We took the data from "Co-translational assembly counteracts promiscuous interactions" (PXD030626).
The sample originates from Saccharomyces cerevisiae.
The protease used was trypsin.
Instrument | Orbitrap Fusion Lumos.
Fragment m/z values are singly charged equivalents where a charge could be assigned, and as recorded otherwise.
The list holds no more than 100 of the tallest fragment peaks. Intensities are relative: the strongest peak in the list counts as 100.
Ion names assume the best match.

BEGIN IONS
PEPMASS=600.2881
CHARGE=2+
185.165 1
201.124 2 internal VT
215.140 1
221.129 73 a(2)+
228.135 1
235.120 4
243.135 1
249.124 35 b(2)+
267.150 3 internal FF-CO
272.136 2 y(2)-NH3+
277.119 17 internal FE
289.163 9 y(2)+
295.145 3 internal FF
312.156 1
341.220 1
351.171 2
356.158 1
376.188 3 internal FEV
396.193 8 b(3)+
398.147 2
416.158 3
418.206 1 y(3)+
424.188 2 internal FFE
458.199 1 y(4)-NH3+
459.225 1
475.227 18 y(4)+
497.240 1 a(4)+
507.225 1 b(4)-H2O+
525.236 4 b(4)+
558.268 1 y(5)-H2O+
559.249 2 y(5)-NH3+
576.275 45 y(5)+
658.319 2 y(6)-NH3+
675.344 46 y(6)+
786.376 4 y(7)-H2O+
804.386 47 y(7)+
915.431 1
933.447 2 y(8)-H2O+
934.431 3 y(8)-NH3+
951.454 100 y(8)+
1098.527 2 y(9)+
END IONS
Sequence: TFFEVTGENR
Estimated confidence: confident, 99%
Modified residues: none | Elemental formula: C53H78N14O18 | Calculated mass: 1198.5619 Da | Mass error: -0.2 ppm | Share of listed intensity explained: 95% | Cleavages seen: 8 of 9 | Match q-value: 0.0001 | From protein: Protein SPA2 (SPA2, P23201) | Position in protein: 24-33 | Measured neutral mass: 1198.562 Da | Residues whose order the peaks leave open: N9-R10